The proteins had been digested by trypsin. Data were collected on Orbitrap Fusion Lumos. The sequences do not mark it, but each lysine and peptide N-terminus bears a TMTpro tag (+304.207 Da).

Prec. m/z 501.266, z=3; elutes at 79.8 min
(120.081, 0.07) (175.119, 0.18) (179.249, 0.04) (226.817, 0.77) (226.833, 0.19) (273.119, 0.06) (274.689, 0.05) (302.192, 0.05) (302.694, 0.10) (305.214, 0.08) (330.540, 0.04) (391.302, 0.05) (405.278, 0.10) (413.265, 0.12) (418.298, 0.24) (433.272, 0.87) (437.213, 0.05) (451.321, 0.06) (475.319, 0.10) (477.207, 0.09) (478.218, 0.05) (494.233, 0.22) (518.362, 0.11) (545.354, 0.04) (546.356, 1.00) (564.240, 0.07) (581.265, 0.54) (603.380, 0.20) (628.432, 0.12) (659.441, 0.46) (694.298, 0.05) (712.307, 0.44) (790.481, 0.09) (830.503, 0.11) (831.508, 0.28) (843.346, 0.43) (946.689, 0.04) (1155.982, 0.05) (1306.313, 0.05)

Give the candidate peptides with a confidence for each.
QLLMMSGFDR (99%)

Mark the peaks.
175.119 -> y1, 437.213 -> y3, 494.233 -> y4, 581.265 -> y5, 712.307 -> y6, 843.346 -> y7, 433.272 -> b1, 546.356 -> b2, 659.441 -> b3, 790.481 -> b4, 273.119 -> y2-NH3, 477.207 -> y4-NH3, 564.240 -> y5-NH3, 694.298 -> y6-H2O, 405.278 -> a1, 518.362 -> a2, 120.081 -> imm F, 305.214 -> cleaved tag

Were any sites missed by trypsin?
No missed sites.

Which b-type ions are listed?
b1, b2, b3 and b4.

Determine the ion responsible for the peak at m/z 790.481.
The annotation at m/z 790.481 is b4, which stands for the first 4 residues (QLLM), charge 1+.